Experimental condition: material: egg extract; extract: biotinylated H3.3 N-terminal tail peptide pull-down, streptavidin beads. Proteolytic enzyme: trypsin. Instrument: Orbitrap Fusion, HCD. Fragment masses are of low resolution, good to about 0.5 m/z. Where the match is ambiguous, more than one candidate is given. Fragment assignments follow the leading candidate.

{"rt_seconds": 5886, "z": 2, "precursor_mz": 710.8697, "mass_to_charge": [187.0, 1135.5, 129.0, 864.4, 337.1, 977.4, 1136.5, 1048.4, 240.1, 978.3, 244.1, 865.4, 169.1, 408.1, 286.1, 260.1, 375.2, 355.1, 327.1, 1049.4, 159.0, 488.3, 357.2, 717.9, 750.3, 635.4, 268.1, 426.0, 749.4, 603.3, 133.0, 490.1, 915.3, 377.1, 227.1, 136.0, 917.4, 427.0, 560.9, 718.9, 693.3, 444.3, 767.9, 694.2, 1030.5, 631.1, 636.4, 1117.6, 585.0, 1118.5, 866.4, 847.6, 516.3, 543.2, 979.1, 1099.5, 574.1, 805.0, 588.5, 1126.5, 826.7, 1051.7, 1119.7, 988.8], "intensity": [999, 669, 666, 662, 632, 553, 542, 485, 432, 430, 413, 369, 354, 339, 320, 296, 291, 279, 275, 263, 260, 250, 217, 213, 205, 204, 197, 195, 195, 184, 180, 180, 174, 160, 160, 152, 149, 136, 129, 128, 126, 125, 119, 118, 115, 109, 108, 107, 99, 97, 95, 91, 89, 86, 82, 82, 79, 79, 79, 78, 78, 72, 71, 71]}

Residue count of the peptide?
Its length is 13 residues.

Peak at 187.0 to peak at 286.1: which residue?
They sit 99.1 apart, and that matches valine (V) (residue mass 99.1).

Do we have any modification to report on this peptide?
No modifications to list.

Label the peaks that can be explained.
159.0 is a_2 | 169.1 is b_2-H2O | 187.0 is b_2 | 260.1 is y_2 | 268.1 is b_3-H2O | 286.1 is b_3 | 355.1 is b_4-H2O | 357.2 is y_3-H2O | 375.2 is y_3 | 426.0 is b_5-H2O | 444.3 is b_5 | 488.3 is y_4 | 635.4 is y_5 | 636.4 is y_5 iso1 | 749.4 is y_6 | 864.4 is y_7 | 865.4 is y_7 iso1 | 915.3 is b_9-H2O | 977.4 is y_8 | 978.3 is y_8 iso1 | 1030.5 is y_9-H2O | 1048.4 is y_9 | 1049.4 is y_9 iso1 | 1117.6 is y_10-H2O | 1135.5 is y_10 | 1136.5 is y_10 iso1

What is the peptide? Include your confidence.
- EGVSALDNFLDKL	very strong

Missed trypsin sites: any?
Cleavage did not occur after K12; the total is 1.

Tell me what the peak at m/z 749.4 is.
mz=749.4; ion=y_6; description=the last 6 residues (NFLDKL), charge 1+